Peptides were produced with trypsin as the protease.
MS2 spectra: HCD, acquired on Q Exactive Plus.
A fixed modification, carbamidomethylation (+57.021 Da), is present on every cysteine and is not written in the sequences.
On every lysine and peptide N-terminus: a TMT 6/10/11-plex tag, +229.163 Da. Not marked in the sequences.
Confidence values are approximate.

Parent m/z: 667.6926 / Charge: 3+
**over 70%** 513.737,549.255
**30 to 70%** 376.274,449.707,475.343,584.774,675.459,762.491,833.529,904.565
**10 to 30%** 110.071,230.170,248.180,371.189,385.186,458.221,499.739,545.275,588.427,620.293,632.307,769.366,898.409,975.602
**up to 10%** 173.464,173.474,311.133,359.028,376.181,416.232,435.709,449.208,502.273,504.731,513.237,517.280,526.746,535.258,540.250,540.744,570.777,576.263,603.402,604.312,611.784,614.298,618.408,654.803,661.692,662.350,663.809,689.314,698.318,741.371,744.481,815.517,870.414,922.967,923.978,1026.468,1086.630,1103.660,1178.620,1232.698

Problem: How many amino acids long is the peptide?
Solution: Peptide length = 15 residues.

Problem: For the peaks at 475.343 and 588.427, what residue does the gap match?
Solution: The spacing of 113.084 matches leucine or isoleucine (L/I), whose residue mass is 113.084.

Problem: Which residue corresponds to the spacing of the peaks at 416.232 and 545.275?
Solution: Between the peaks lies a gap of 129.043, matching glutamate (E), for which the residue mass is 129.043.

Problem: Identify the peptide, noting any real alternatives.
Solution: ADESHEQAAASSLVK
ID confidence: very strong, 99%
Could also be: none close

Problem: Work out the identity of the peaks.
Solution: 376.27 = y1, 475.34 = y2, 588.43 = y3, 675.46 = y4, 762.49 = y5, 833.53 = y6, 904.57 = y7, 975.60 = y8, 1103.66 = y9, 1232.70 = y10, 416.23 = b2, 545.28 = b3, 632.31 = b4, 769.37 = b5, 385.19 = b5(2+), 898.41 = b6, 449.71 = b6(2+), 1026.47 = b7, 513.74 = b7(2+), 549.26 = b8(2+), 584.77 = b9(2+), 620.29 = b10(2+), 663.81 = b11(2+), 744.48 = y5-H2O, 815.52 = y6-H2O, 1086.63 = y9-NH3, 614.30 = b4-H2O, 376.18 = b5-H2O(2+), 504.73 = b7-H2O(2+), 540.25 = b8-H2O(2+), 540.74 = b8-NH3(2+), 576.26 = b9-NH3(2+), 611.78 = b10-NH3(2+), 654.80 = b11-H2O(2+), 698.32 = b12-H2O(2+), 517.28 = a3, 604.31 = a4, 741.37 = a5, 870.41 = a6, 661.69 = parent-H2O(3+), 110.07 = imm. H, 230.17 = tag ion

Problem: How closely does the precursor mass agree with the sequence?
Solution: Referenced to the computed m/z of 667.6933, the error is -1.0 ppm.

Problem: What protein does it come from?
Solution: Uncharacterized protein (CTHT_0030730, G0S452, Chaetomium thermophilum), residues 35 to 49.

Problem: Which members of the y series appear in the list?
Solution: y1, y2, y3, y4, y5, y6, y7, y8, y9 and y10.